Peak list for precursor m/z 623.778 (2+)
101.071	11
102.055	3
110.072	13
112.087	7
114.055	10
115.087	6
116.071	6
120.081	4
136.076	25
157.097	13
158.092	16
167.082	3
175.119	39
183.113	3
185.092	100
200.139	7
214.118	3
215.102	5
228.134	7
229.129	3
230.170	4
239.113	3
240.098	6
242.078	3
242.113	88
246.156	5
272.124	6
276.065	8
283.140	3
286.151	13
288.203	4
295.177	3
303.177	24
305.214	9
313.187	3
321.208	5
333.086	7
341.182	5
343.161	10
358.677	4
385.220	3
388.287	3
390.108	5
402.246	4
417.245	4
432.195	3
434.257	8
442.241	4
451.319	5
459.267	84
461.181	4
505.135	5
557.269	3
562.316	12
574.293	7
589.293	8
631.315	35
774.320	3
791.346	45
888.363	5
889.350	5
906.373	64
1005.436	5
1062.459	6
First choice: (ac)-AAGVDC(cam)GDGVGAR 0.99
PTMs: acetylation on the N-terminus and carbamidomethylation on C6
Chemical formula: C48H79N17O20S
Calculated monoisotopic mass: 1245.5408 Da
Explained intensity: 79%
Cleavages seen: 12 of 12
Protein match: Ribonuclease H2 subunit B (RNASEH2B, Q5TBB1)
Residues: 2-14
Neutral mass: 1245.541 Da
Order not shown by the fragments: none
Annotation:
112.087,Imm-R-17
114.055,b1
157.097,a2
158.092,y1-17
167.082,b2-18
175.119,y1
185.092,b2
214.118,a3
215.102,internal VD
228.134,internal AGV
229.129,y2-17
242.113,b3
246.156,y2
272.124,internal GVD
276.065,internal DC(cam)
286.151,y3-17
303.177,y3
313.187,a4
333.086,internal DC(cam)G
341.182,b4
343.161,internal AGVD
385.220,y4-17
390.108,internal C(cam)GDG
402.246,y4
442.241,y5-17
459.267,y5
557.269,y6-17
574.293,y6
631.315,y7
774.320,y8-17
791.346,y8
888.363,y9-18
889.350,y9-17
906.373,y9
1005.436,y10
1062.459,y11

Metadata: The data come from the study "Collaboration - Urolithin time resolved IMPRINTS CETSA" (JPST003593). The biological source of the sample is Homo sapiens. Sample conditions: strain: HEK293; material: cells; fraction: 8. Cleavage enzyme: trypsin. Mass spectrometer Q Exactive, fragmentation HCD.